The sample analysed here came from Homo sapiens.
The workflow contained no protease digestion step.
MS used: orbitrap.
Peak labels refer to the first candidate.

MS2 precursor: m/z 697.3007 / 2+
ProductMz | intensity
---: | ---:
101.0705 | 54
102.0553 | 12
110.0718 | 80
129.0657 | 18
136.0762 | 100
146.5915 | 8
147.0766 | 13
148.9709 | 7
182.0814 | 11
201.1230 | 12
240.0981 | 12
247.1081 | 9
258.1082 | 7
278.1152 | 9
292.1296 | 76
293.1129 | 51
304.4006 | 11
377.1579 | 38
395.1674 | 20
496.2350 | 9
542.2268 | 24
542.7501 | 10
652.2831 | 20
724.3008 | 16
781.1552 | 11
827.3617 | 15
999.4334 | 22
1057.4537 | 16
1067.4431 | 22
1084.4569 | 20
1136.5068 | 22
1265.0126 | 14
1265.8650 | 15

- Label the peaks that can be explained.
  136.0762 → imm. Y
110.0718 → imm. H
292.1296 → y(2)-18
101.0705 → imm. Q
293.1129 → y(2)-17
377.1579 → b(3)-18
999.4334 → y(8)
1067.4431 → b(9)-17
652.2831 → b(5)-18
395.1674 → b(3)
1084.4569 → b(9)
724.3008 → y(6)
102.0553 → a(1)
240.0981 → b(2)-18
182.0814 → y(1)
278.1152 → int(GGY)
258.1082 → b(2)

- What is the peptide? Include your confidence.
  {"EQHFQHGGYQY": "99%"}

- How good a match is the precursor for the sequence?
  Referenced to the computed m/z of 697.2996, the error is +1.5 ppm.

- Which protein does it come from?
  Protein FAM98A (FAM98A, Q8NCA5), residues 495 to 505.

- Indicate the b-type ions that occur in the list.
  b2, b3 and b9.

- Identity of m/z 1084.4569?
  The ion at m/z 1084.4569 is b(9), corresponding to the first 9 residues (EQHFQHGGY), charge 1+.